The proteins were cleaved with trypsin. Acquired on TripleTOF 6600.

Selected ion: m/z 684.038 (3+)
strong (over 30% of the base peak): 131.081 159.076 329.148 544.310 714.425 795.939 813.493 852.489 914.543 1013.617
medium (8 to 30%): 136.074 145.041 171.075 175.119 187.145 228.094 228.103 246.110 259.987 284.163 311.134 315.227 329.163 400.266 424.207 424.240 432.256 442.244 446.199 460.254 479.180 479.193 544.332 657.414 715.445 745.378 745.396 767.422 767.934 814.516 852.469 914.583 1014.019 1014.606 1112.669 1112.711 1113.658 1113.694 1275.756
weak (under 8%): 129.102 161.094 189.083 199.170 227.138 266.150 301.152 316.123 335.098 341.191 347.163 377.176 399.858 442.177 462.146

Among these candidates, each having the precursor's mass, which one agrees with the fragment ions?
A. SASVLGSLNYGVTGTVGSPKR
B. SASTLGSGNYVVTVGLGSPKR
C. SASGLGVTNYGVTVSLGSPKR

B, that is, SASTLGSGNYVVTVGLGSPKR. For the b and y ions, the match counts are 5 for A, 17 for B and 6 for C.

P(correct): 0.99
Marked peaks:
- y1, 175.119
- y3, 400.266
- y5, 544.310
- y6, 657.414
- y7, 714.425
- y8, 813.493
- y9, 914.543
- y10, 1013.617
- y11, 1112.669
- y12, 1275.756
- y15++, 767.422
- y16++, 795.939
- y17++, 852.469
- b2, 159.076
- b3, 246.110
- b4, 347.163
- b5, 460.254
- b3-H2O, 228.094
- b4-H2O, 329.148
- b5-H2O, 442.244
- a2, 131.081
- int ST-CO, 161.094
- int ST-H2O, 171.075
- int ST, 189.083
- int GSGN, 316.123
- int NYV, 377.176
- imm(Y), 136.074
- y15++ iso1, 767.934
- y10 iso1, 1014.606
- y11 iso1, 1113.658